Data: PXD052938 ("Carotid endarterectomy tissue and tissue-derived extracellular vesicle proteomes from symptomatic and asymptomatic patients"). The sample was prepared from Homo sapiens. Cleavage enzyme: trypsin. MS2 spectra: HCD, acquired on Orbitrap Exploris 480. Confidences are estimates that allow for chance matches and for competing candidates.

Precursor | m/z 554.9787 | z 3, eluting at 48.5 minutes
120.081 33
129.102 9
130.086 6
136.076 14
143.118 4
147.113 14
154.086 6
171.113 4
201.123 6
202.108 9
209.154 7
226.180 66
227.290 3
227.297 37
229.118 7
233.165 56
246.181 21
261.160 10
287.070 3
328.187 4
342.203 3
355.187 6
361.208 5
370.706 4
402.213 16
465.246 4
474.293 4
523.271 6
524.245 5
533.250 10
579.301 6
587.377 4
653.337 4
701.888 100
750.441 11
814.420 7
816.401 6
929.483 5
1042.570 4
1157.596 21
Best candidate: FIPRENGVYLIDVK (prob. 99%)
Calculated monoisotopic mass: 1661.9141 Da | Share of listed intensity explained: 58% | Organism: Homo sapiens | Residues whose order the peaks leave open: F1-I2, P3-G7
Peak identities: 147.113 = y1, 246.181 = y2, 361.208 = y3, 474.293 = y4, 587.377 = y5, 750.441 = y6, 701.888 = y12^2, 261.160 = b2, 814.420 = b7, 129.102 = y1-H2O, 130.086 = y1-NH3, 233.165 = a2, 201.123 = ID-CO internal, 229.118 = ID internal, 328.187 = IDV internal, 342.203 = LID internal, 653.337 = PRENGV internal, 120.081 = Imm-F, 136.076 = Imm-Y